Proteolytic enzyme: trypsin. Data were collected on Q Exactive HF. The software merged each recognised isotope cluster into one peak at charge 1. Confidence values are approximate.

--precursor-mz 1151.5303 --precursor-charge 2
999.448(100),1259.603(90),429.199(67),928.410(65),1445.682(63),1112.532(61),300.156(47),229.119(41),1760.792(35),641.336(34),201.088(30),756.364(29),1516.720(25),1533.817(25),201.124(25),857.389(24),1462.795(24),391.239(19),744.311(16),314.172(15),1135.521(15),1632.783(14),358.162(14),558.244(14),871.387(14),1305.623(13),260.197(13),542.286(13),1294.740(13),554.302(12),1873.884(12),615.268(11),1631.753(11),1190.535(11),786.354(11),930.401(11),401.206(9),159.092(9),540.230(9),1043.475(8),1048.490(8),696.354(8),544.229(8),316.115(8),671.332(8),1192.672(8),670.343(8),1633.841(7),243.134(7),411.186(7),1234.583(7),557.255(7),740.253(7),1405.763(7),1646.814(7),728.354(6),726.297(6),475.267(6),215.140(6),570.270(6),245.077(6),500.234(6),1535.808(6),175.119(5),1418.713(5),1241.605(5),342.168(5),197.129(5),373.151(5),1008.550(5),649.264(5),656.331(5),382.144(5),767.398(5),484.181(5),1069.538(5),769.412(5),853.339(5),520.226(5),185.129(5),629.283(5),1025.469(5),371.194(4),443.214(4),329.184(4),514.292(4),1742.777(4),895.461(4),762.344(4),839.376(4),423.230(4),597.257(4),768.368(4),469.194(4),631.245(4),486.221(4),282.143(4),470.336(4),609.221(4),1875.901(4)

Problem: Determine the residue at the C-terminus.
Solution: K (lysine).

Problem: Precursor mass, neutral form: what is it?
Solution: Taking the proton mass 1.00728 off the m/z and then multiplying by 2 gives 2301.046 Da.

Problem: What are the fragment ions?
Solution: {"imm W": 159.092, "internal-LA": 185.129, "internal-AE": 201.088, "a2": 201.124, "internal-EI-CO": 215.140, "b2": 229.119, "internal-EI": 243.134, "internal-ED": 245.077, "y2": 260.197, "b3-H2O": 282.143, "b3": 300.156, "internal-LAE": 314.172, "internal-EDA": 316.115, "internal-IED": 358.162, "internal-DAW": 373.151, "internal-SYM": 382.144, "y3": 391.239, "a4": 401.206, "b4-H2O": 411.186, "b4": 429.199, "internal-AEIE": 443.214, "a5": 514.292, "b5": 542.286, "y4": 554.302, "y5": 641.336, "b6": 671.332, "y6": 756.364, "b7": 786.354, "b8-H2O": 839.376, "b8": 857.389, "y7": 871.387, "y8": 928.410, "y9": 999.448, "b9-H2O": 1025.469, "b9": 1043.475, "y10": 1112.532, "b10": 1190.535, "y11": 1259.603, "y12": 1445.682, "y13": 1516.720, "y14": 1631.753, "y15-H2O": 1742.777, "y15": 1760.792, "y16": 1873.884}

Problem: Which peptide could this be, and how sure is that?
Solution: DLAEIEDAWFIAGDDSYMLK - very strong, 99%

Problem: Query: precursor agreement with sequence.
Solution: That is an error of -2.2 ppm, since the calculated m/z is 1151.5328.